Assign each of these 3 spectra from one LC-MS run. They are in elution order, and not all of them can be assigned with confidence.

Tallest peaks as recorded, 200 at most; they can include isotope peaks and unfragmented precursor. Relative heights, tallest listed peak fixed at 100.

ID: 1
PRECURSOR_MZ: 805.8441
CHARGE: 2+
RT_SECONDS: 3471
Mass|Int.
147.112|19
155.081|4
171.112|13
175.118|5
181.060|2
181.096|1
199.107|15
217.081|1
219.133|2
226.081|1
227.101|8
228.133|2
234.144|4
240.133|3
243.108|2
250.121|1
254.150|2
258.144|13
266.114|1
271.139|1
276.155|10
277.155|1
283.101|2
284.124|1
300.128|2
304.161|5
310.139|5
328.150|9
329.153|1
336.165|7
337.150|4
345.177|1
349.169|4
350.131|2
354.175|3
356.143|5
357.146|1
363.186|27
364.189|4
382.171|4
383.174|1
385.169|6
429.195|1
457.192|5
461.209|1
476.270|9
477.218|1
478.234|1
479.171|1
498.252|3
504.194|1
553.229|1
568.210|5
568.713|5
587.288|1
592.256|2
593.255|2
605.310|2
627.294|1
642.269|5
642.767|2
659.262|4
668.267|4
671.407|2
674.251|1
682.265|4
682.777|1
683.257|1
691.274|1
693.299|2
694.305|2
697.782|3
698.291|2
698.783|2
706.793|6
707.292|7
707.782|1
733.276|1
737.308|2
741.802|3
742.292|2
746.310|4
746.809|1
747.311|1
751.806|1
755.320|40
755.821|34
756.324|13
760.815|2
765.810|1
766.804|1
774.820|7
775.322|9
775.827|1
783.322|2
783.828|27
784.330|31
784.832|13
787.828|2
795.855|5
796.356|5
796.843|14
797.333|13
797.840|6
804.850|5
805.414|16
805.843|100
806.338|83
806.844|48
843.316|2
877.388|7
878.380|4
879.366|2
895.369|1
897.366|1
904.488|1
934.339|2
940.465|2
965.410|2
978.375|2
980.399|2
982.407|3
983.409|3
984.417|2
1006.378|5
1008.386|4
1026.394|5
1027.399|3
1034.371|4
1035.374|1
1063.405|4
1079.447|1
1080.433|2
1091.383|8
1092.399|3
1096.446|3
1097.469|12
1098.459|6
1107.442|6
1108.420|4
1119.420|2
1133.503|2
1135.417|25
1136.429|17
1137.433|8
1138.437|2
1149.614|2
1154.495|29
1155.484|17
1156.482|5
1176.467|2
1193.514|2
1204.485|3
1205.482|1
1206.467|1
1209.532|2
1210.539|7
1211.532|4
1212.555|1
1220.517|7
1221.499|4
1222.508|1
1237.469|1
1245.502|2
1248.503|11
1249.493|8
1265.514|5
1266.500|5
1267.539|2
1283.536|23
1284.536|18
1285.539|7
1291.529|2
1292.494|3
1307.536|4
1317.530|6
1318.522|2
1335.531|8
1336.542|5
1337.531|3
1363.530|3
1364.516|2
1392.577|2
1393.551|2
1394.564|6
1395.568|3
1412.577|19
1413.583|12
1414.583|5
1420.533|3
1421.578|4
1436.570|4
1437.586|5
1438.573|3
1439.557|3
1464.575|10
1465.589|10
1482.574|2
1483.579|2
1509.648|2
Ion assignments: -
Candidates: no confident match

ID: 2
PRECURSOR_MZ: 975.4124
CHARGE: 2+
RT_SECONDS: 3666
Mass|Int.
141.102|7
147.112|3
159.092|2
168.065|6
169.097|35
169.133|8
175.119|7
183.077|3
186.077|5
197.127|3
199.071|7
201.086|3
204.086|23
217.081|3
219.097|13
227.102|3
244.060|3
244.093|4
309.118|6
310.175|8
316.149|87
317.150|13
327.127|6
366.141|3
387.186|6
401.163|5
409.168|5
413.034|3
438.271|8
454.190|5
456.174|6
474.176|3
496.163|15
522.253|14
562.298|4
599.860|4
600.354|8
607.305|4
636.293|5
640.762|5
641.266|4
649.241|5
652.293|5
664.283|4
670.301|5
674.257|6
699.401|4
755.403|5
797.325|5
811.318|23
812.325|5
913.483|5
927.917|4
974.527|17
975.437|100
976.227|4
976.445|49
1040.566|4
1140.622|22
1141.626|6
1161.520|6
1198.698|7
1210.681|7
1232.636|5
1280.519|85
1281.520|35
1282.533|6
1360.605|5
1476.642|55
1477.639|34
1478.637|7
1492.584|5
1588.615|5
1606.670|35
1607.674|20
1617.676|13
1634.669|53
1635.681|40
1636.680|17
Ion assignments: 219.10 is y2 +AE; 316.15 is y3 +P; 387.19 is y4 +A; 797.33 is y8; 1280.52 is y12; 1476.64 is y14 +PV; 201.09 is b2 +EA; 670.30 is b7; 1634.67 is b16; 183.08 is b2-H2O; 327.13 is b4-H2O; 456.17 is b5-H2O; 652.29 is b7-H2O; 1606.67 is a16; 141.10 is internal-AP-CO; 169.10 is internal-AP; 169.13 is internal-PV-CO; 197.13 is internal-PV; 199.07 is internal-SE-H2O; 217.08 is internal-SE; 227.10 is internal-EP; 317.15 is y3 13C; 1281.52 is y12 13C; 1282.53 is y12 13C2; 1477.64 is y14 13C; 1478.64 is y14 13C2; 1607.67 is a16 13C; 1635.68 is b16 13C; 1636.68 is b16 13C2
Candidates:
1. EAGSEPVPEQESTEAAPAE, carrying a sodium ion in place of a proton (+21.982 Da) at an undetermined site (tentative, 40%)
2. other (tentative, 60%)

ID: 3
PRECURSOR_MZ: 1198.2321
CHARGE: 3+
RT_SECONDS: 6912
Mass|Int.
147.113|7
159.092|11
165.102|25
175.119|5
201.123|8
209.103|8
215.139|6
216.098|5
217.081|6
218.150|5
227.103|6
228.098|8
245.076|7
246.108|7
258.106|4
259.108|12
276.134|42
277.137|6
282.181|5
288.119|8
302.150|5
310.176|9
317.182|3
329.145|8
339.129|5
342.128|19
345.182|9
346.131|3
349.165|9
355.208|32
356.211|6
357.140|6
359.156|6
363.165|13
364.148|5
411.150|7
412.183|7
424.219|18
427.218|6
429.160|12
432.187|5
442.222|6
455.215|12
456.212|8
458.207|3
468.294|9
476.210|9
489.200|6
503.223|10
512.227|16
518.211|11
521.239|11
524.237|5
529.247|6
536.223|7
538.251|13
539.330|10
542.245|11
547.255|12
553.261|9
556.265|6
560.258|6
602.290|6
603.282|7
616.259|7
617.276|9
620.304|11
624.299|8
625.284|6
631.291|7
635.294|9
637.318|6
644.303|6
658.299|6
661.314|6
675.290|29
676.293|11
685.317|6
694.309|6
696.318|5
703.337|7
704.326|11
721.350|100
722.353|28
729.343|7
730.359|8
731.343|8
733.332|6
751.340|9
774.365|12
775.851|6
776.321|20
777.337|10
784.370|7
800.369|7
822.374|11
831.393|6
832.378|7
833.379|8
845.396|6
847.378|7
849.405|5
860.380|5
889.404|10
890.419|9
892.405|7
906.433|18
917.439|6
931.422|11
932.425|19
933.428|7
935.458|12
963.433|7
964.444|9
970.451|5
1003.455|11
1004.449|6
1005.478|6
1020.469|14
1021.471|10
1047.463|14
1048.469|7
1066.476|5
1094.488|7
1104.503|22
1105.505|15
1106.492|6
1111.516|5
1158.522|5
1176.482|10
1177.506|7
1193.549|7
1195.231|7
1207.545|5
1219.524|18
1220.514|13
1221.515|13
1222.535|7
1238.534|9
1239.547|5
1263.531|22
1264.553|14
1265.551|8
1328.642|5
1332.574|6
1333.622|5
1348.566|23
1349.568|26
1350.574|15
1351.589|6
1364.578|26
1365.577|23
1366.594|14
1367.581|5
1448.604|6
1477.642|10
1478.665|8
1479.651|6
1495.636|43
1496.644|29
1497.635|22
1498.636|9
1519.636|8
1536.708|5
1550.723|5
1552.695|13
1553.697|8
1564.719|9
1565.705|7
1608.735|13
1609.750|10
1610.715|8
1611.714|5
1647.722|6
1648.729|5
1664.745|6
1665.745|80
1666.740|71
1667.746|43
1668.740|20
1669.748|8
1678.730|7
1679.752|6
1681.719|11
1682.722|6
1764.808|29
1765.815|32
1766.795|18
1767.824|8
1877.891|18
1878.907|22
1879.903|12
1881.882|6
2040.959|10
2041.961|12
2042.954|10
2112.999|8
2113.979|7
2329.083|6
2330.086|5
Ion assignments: 175.12 is y1 +R; 349.17 is y3 +CA; 512.23 is y4 +Y; 675.29 is y5 +Y; 774.37 is y6 +V; 845.40 is y7 +A; 932.43 is y8 +S; 1047.46 is y9 +D; 524.24 is y9 2+; 1176.48 is y10 +E; 1263.53 is y11 +S; 1364.58 is y12 +T; 1477.64 is y13 +L; 1764.81 is y16 +LSS; 458.21 is y8-NH3 2+; 1536.71 is y28-H2O 2+; 1005.48 is b19-NH3 2+; 1664.75 is b31-NH3 2+; 676.29 is y5 13C; 933.43 is y8 13C; 1048.47 is y9 13C; 1365.58 is y12 13C; 1765.82 is y16 13C
Candidates:
1. SKATLTVDKPSSTAYM(+15.99)Q(+0.98)LSSLTSEDSAVYYCAR at M+2 (tentative, 60%)
2. SKATLTVDKPSSTAYM(+15.99)QLSSLTSEDSAVYYCAR at M+3 (speculative, 30%)
A deamidated peptide is hard to tell from a heavier isotope of the unmodified one.

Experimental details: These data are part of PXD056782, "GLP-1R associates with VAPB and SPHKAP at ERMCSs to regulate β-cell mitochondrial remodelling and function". This one is from Rattus norvegicus. Sample conditions: material: beta cell line (insulinoma cells); extract: anti-FLAG co-immunoprecipitate, on-bead tryptic digest. The digestion used trypsin. The peptide ions were fragmented by HCD; the mass spectrometer was Q Exactive.